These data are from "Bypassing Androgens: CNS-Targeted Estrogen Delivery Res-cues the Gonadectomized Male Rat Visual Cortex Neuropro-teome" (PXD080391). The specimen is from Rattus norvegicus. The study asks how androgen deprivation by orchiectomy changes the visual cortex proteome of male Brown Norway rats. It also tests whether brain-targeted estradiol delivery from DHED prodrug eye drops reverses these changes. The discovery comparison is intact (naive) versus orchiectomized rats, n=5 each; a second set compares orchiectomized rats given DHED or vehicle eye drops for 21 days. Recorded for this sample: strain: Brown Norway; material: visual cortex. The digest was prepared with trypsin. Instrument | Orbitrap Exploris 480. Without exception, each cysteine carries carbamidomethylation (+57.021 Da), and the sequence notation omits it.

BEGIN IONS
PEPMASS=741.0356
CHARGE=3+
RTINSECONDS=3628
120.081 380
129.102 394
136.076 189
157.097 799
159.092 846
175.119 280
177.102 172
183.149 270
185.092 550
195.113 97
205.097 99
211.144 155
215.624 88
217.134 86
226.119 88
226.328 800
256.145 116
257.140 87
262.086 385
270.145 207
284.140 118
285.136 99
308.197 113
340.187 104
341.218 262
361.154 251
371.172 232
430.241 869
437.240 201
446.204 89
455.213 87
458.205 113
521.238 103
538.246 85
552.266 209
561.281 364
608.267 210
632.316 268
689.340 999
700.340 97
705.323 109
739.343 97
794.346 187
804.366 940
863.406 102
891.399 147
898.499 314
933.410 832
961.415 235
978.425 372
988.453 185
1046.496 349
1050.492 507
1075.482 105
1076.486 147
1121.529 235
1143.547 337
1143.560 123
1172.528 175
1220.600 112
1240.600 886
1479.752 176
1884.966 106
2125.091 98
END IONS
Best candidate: GFGDPFSGKDPFAPSSSAKPPK 0.60
Peak annotations: immonium F = 120.081, y(1)-H2O = 129.102, a(2) = 177.102, b(2) = 205.097, y(3) = 341.218, y(9) = 898.499
Probably co-isolated: SPWSNKYDPPLEDGAMPSAR, 3+, precursor 740.01. Ions: y(1) = 175.119, b(2) = 185.092, b(3) = 371.172, y(4) = 430.241, b(4) = 458.205, y(5) = 561.281, y(6) = 632.316, y(7) = 689.340, b(6) = 700.340, y(8) = 804.366, b(7) = 863.406, y(9) = 933.410, b(8) = 978.425, y(10) = 1046.496, b(9) = 1075.482, y(11) = 1143.547, y(12) = 1240.600